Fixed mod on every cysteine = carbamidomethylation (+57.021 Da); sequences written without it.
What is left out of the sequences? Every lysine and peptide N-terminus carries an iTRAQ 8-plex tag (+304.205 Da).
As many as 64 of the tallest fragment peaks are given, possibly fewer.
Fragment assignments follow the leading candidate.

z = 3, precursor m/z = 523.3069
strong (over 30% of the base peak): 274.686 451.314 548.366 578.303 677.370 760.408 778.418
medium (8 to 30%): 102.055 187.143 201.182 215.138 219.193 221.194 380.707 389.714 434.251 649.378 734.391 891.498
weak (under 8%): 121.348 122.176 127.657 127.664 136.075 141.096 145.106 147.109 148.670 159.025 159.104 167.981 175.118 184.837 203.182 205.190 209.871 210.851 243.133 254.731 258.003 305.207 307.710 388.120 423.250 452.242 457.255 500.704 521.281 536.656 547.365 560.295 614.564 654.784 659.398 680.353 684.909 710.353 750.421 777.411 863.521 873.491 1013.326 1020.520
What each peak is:
451.314  y1
548.366  y2
274.686  y2++
434.251  b1
521.281  b2
578.303  b3
677.370  b4
778.418  b5
891.498  b6
659.398  y3-H2O
560.295  b3-H2O
760.408  b5-H2O
873.491  b6-H2O
649.378  a4
750.421  a5
187.143  int. TL-CO
215.138  int. TL
243.133  int. LE
102.055  immonium E
305.207  whole tag
Match: ESGVTLEPK
Probability: 0.99
Runners-up: none in contention
Modified residues: only the fixed ones | Intensity explained: 69% | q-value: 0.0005 | Organism: Phaeodactylum tricornutum | Neutral mass: 1566.899 Da

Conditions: Sample origin: Phaeodactylum tricornutum. Sample conditions: material: cells. Enzyme used for proteolysis: trypsin. Note that the instrument was LTQ Orbitrap Velos.